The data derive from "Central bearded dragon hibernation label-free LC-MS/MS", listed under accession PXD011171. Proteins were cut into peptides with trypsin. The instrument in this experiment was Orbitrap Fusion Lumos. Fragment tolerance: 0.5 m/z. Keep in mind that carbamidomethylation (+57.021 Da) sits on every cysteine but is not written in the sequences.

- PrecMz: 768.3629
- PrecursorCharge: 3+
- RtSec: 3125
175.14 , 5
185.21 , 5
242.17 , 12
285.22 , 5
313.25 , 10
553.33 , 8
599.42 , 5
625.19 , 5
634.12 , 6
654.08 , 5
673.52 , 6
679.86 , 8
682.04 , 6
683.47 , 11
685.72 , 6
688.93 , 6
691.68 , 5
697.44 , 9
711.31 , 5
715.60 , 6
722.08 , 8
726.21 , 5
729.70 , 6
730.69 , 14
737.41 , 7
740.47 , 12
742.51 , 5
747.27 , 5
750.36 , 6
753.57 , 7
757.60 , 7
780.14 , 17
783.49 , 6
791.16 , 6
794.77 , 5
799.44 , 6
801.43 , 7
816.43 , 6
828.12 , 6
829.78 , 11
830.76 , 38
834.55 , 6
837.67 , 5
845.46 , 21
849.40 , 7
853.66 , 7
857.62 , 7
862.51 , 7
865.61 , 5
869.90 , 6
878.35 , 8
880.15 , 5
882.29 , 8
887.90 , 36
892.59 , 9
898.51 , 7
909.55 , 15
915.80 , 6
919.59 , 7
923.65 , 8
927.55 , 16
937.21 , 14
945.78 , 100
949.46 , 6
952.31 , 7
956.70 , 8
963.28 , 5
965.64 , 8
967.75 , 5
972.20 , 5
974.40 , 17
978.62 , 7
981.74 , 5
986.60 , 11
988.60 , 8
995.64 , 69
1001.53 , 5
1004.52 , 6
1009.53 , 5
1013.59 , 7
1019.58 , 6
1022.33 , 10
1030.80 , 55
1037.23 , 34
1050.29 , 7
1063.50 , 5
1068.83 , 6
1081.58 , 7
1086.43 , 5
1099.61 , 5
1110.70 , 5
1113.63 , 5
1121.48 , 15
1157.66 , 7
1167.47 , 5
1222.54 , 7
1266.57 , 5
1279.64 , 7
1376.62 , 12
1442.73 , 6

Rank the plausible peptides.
{"ETPPRFAQPGTFEYEYSQR": 0.99}

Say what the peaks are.
175.14 = y_1 | 553.33 = y_4 | 845.46 = y_6 | 974.40 = y_7 | 1121.48 = y_8 | 1222.54 = y_9 | 1279.64 = y_10 | 1376.62 = y_11 | 688.93 = y_11++ | 988.60 = y_16++ | 1037.23 = y_17++ | 799.44 = b_7 | 927.55 = b_8 | 1081.58 = b_10 | 285.22 = y_2-H2O | 711.31 = b_6-NH3 | 909.55 = b_8-H2O | 1063.50 = b_10-H2O

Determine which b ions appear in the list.
b7, b8 and b10.